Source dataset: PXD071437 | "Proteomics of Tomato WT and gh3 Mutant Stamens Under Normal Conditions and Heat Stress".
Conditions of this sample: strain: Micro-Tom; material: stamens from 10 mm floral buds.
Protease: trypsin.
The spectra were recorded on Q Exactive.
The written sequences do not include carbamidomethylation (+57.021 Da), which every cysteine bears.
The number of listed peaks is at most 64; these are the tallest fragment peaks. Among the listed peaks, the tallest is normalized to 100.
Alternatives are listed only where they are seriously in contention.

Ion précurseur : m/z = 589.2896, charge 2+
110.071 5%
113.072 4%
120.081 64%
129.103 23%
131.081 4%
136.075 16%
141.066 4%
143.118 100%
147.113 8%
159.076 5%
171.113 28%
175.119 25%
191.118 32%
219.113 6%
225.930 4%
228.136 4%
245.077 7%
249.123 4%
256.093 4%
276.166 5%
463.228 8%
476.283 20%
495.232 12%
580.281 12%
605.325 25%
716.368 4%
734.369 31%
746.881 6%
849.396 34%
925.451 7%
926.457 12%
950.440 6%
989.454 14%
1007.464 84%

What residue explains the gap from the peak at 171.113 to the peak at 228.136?
The gap amounts to 57.023; the matching residue is glycine (G) at residue mass 57.021.

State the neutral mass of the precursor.
First m/z − 1.00728, then × 2: 1176.565 Da.

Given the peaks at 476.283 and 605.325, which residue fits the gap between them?
Observed difference: 129.042. Matching residue: glutamate (E). Residue mass: 129.043.

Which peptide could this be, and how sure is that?
#1 GIGTDEESLTR: 0.99

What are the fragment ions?
a2 = 143.118, y9 = 1007.464, y7 = 849.396, y6 = 734.369, b2 = 171.113, y1 = 175.119, y5 = 605.325, y4 = 476.283, y9-H2O = 989.454, y9-H2O++ = 495.232, precursor-H2O++ = 580.281, internal-DE = 245.077, y8 = 950.440, y2 = 276.166, internal-GT = 159.076, b3 = 228.136, internal-GT-CO = 131.081, internal-GT-H2O = 141.066

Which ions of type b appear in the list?
b2 and b3.

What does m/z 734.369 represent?
It is y6 at m/z 734.369: the last 6 residues (EESLTR), charge 1+.

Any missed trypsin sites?
None present.